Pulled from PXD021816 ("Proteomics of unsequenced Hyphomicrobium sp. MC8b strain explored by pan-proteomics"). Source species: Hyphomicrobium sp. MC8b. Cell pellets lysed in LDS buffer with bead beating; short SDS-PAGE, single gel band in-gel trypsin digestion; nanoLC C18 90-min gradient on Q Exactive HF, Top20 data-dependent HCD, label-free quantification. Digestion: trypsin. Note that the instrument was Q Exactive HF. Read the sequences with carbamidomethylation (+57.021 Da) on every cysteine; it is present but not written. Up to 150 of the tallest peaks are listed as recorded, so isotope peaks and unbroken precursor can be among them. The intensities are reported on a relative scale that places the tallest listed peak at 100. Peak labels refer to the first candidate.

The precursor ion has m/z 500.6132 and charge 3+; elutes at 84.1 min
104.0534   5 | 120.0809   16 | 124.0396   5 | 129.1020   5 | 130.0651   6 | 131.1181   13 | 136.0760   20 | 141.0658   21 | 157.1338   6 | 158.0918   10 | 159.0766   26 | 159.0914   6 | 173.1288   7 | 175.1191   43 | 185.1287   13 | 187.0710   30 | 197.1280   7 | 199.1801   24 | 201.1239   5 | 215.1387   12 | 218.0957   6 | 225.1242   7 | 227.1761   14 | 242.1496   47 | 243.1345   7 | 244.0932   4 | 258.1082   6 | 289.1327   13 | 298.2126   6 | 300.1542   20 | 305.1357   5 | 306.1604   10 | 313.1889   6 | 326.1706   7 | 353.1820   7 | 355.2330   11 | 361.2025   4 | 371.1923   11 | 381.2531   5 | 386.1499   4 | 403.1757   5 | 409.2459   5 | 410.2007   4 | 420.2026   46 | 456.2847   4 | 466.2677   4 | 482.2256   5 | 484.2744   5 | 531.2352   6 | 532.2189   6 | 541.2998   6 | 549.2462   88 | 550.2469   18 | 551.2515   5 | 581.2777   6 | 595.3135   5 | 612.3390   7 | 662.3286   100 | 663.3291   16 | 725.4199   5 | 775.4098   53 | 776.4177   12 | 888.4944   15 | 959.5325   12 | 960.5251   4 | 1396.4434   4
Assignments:
175.1191	y1
306.1604	y2
420.2026	y3
549.2462	y4
662.3286	y5
775.4098	y6
888.4944	y7
959.5325	y8
187.0710	b2
300.1542	b3
541.2998	b5
612.3390	b6
725.4199	b7
158.0918	y1-NH3
289.1327	y2-NH3
403.1757	y3-NH3
531.2352	y4-H2O
532.2189	y4-NH3
410.2007	b4-H2O
595.3135	b6-NH3
159.0766	a2
157.1338	internal LA-CO
185.1287	internal LA
199.1801	internal IL-CO
215.1387	internal EL-CO
225.1242	internal EL-H2O
227.1761	internal IL
242.1496	internal LQ
243.1345	internal EL
244.0932	internal EN
298.2126	internal LAI
313.1889	internal QLA
353.1820	internal ELQ-H2O
355.2330	internal LQL
371.1923	internal ELQ
484.2744	internal ELQL
104.0534	imm(M)
550.2469	y4 isotope
551.2515	y4 2nd isotope
663.3291	y5 isotope
776.4177	y6 isotope
Shortlist:
1. GELQLAILIENMR 0.99
PTMs: none
Molecular formula: C65H114N18O20S
Explained intensity: 81%
Bond coverage: 10 of 12
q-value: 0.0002
Neutral mass: 1498.818 Da
Order taken from the database: G1-E2, Q4-L5